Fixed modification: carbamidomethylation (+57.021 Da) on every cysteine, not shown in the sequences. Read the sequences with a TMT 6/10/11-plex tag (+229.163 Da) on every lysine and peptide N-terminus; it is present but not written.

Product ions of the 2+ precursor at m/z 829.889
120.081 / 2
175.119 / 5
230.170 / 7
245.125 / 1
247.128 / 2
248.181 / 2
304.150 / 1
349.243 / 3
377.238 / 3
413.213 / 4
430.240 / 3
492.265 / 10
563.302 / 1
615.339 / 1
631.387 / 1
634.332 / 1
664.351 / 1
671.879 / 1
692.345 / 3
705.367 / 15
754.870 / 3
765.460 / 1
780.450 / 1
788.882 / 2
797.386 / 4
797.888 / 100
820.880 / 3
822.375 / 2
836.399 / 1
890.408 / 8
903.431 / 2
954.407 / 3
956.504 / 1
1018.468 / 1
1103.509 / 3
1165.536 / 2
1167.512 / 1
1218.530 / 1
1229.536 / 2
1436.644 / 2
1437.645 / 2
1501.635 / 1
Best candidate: FDAEM(ox)DAGFPASR - 99%
Intensity explained: 86%; Bonds covered: 8 of 12; Source protein: MmgE/PrpD family protein (DQK91_02570, A0A6P1ZNL8); Protein positions: 366-378; Species: Oceanidesulfovibrio marinus
Peak labels:
- precursor-CH4SO 2+, 797.888
- y7, 705.367
- b2, 492.265
- b6-CH4SO, 890.408
- cleaved tag, 230.170
- y1, 175.119
- y4-NH3, 413.213
- y4, 430.240
- b1, 377.238
- a1, 349.243
- y11-CH4SO, 1103.509
- b6, 954.407
- b4, 692.345
- precursor-H2O 2+, 820.880
- b9-CH4SO, 1165.536
- immonium F, 120.081
- b9, 1229.536
- y9-CH4SO, 903.431
- y2-NH3, 245.125
- y12-CH4SO, 1218.530
- a4, 664.351
- y11, 1167.512
- b3, 563.302
- y6, 634.332
- b8-CH4SO, 1018.468

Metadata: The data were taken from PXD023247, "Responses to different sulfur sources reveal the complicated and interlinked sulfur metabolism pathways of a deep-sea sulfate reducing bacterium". In terms of species, the sample is from Oceanidesulfovibrio marinus. Sample details: run type: fraction series; strain: CS1; material: cells. The protease here was trypsin. Spectra were recorded on Q Exactive Plus using HCD fragmentation.